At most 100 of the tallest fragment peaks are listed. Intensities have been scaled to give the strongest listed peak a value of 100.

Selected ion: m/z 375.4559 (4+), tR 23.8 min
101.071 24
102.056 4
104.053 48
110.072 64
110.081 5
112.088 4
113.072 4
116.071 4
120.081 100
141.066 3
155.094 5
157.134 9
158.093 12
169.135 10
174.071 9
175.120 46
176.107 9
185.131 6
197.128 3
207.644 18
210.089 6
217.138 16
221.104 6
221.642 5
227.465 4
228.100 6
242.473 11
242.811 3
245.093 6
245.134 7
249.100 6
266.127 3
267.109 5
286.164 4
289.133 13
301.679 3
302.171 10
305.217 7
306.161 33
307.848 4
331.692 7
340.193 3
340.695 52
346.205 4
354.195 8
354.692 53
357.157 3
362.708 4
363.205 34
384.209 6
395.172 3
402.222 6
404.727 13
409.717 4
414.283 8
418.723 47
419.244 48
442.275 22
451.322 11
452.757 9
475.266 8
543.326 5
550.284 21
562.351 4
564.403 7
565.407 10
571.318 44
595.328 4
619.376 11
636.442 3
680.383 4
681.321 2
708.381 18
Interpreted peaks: 175.120 -> y1 +R, 306.161 -> y2 +M, 419.244 -> y3 +L, 550.284 -> y4 +M, 442.275 -> b1 +[TMTpro]-H, 221.642 -> b1(2+), 571.318 -> b2 +E, 286.164 -> b2(2+), 708.381 -> b3 +H, 354.692 -> b3(2+), 418.723 -> b4(2+) +Q, 475.266 -> b5(2+) +L, 158.093 -> y1-NH3, 289.133 -> y2-NH3, 402.222 -> y3-NH3, 409.717 -> b4-H2O(2+), 414.283 -> a1, 543.326 -> a2, 680.383 -> a3, 217.138 -> internal-LM-CO, 245.134 -> internal-LM, 249.100 -> internal-EH-H2O, 266.127 -> internal-HQ, 267.109 -> internal-EH, 395.172 -> internal-EHQ, 101.071 -> imm(Q), 102.056 -> imm(E), 104.053 -> imm(M), 110.072 -> imm(H), 112.088 -> imm(R-NH3), 305.217 -> cleaved tag
Likeliest peptide: [TMTpro]-HEHQLMLMR (confidence 99%)
Elemental formula: C58[13C]7H108N18[15N]2O16S2; Theoretical neutral mass: 1497.7869 Da; Mass error: +5.0 ppm; Matched intensity: 58%; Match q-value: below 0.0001; Protein match: Paraspeckle component 1 (Pspc1, Q8R326); Location: 312-320; Residues whose order the peaks leave open: none

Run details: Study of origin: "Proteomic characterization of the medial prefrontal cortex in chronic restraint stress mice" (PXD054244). organism=Mus musculus. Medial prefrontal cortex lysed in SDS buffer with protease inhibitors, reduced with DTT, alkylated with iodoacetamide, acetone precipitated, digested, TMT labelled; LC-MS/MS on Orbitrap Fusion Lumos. Conditions of this sample: material: medial prefrontal cortex. The digest was prepared with trypsin. The instrument used was Orbitrap Fusion Lumos.